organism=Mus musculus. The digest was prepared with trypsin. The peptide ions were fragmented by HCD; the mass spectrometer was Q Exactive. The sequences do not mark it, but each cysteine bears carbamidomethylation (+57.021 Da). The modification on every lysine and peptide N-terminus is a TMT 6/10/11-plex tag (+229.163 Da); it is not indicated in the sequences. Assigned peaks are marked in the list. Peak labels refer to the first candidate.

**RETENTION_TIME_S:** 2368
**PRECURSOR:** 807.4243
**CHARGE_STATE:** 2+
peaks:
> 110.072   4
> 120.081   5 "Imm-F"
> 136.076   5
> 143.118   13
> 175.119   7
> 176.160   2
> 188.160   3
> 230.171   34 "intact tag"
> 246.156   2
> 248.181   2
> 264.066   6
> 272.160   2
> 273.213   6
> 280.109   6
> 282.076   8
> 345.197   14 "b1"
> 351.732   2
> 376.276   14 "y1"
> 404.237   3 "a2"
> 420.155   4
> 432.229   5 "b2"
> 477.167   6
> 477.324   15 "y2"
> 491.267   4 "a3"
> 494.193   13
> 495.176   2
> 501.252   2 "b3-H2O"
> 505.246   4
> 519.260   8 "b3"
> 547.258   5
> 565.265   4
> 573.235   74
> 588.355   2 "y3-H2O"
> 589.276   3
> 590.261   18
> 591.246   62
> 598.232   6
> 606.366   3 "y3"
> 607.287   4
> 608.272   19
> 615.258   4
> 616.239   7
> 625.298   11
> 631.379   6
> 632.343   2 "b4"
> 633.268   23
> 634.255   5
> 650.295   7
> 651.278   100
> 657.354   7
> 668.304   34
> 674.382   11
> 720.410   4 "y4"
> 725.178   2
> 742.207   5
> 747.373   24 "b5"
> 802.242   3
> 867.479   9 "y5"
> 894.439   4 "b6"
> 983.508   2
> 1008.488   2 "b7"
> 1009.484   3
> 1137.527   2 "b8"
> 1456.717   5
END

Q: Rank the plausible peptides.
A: DSSLDFNETK
Confidence: firm

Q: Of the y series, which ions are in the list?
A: y1, y2, y3, y4 and y5.

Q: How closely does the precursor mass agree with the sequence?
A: The mass error is -0.6 ppm, as the calculated m/z is 807.4248.

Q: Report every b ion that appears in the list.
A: b1, b2, b3, b4, b5, b6, b7 and b8.